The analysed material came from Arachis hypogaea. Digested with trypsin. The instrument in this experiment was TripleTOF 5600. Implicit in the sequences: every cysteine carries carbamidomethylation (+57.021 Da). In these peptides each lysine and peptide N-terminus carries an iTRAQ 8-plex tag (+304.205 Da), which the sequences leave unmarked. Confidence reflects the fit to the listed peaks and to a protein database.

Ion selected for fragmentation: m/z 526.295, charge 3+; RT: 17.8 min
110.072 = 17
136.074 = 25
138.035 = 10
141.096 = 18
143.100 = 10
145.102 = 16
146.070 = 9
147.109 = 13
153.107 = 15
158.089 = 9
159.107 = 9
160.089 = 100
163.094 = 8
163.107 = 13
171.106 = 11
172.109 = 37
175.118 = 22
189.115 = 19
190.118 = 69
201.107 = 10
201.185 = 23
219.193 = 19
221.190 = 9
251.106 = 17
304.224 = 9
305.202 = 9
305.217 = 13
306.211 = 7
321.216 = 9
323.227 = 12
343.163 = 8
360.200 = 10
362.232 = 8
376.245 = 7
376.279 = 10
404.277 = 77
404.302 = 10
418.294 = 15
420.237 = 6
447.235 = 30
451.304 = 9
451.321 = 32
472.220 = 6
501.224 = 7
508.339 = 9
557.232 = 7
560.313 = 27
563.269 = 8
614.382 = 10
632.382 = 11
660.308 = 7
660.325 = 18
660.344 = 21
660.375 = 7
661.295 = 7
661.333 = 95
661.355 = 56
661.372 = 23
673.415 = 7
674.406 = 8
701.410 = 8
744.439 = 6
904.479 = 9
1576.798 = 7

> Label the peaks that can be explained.
y1	175.118
y3	360.200
a1	376.279
b1	404.277
y4	447.235
y5	560.313
b3	632.382
y7	744.439
b6	904.479

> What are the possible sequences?
1. VPMSNALISGQR - very high

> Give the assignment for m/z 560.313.
The m/z 560.313 peak is y5, meaning the last 5 residues (ISGQR), charge 1+.